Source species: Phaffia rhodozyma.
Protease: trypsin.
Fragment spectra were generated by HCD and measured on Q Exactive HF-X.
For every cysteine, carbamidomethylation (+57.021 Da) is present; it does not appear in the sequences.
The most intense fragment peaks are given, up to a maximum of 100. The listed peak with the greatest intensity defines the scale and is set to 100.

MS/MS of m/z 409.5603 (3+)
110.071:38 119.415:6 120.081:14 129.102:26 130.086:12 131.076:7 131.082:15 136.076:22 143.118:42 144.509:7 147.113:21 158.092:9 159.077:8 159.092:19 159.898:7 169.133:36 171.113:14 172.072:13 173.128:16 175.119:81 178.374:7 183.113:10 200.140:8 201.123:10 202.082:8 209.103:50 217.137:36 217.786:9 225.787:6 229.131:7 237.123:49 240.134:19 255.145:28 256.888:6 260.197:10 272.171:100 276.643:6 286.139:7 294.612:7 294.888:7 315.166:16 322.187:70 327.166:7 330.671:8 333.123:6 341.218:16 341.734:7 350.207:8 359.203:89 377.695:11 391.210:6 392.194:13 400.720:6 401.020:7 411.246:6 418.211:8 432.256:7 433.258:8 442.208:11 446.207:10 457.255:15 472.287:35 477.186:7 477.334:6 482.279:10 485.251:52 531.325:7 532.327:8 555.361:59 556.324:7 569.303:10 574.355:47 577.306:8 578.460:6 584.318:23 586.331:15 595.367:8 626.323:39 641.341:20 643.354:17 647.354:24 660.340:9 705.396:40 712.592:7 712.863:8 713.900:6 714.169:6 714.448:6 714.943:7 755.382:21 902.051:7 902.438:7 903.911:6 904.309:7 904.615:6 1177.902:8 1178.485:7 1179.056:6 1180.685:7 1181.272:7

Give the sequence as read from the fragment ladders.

Precursor at m/z 409.5603 and 3+, hence neutral mass 1225.659 Da.

The y series goes from the C-terminus, and its starting value is water plus a proton (19.018):
y1 175.119: +156.101 = R
y2 272.171: +97.052 = P
y3 359.203: +87.032 = S
y4 472.287: +113.084 = L/I
y5 586.331: +114.044 = N
y6 643.354: +57.023 = G
Whole peptide (MH+) minus the last y ion: 583.31 = residues not identified by this step

The b-ion series, read from the N-terminus, with a start of 1.007 (one proton):
b2 209.103: +208.096 = a gap (could be A + H, in either order)
b3 322.187: +113.084 = L/I
b4 485.251: +163.064 = Y
b5 584.318: +99.067 = V
b6 641.341: +57.023 = G
b7 755.382: +114.041 = N

Reading, N- to C-terminus: (208.096 Da)LYVGNLSPR (unresolved stretches are given as masses). Each L may be isoleucine.

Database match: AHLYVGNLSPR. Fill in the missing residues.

AH accounts for the 208.096 gap (calc. 208.096).
The peptide's calculated mass is 1225.657 Da.

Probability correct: 0.99
Annotated peaks:
110.071 imm H
136.076 imm Y
158.092 y1-NH3
172.072 int(GN)
173.128 int(LS-CO)
175.119 y1
183.113 int(LS-H2O)
201.123 int(LS)
209.103 b2
255.145 y2-NH3
272.171 y2
315.166 int(NLS)
322.187 b3
359.203 y3
457.255 a4
472.287 y4
485.251 b4
556.324 a5
569.303 y5-NH3
584.318 b5
586.331 y5
626.323 y6-NH3
641.341 b6
643.354 y6
755.382 b7